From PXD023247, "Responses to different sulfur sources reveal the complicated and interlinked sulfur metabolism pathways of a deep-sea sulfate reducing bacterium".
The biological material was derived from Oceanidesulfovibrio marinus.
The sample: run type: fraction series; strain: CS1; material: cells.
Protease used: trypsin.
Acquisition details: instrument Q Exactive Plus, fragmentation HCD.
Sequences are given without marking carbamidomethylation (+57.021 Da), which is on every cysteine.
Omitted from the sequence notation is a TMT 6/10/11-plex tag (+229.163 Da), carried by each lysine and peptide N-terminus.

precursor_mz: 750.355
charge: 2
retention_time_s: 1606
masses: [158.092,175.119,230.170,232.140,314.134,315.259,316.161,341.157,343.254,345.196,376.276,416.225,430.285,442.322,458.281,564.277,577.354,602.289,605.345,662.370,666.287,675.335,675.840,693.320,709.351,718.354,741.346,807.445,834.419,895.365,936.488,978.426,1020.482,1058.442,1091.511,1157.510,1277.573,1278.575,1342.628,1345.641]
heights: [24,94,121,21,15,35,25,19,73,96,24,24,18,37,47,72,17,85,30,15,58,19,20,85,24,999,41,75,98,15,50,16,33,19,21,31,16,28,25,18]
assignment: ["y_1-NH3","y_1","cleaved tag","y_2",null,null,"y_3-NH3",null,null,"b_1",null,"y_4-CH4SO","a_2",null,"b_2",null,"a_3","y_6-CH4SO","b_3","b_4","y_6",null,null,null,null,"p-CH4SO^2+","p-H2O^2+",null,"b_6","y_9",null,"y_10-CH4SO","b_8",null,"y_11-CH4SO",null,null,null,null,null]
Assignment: DLFGGDGEM[Oxidation]TGR
Estimated confidence: 99%
Lower-ranked matches: none found
Mods: oxidation on M9
Molecular formula: C59[13C]4H99N16[15N]O23S
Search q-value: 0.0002
Neutral mass: 1498.695 Da
Looks chimeric with: IVYSDEPYER [z=2] - b_2 442.322, y_4 564.277, y_5 693.320, b_5 807.445, b_6 936.488, y_8 1058.442, y_9 1157.510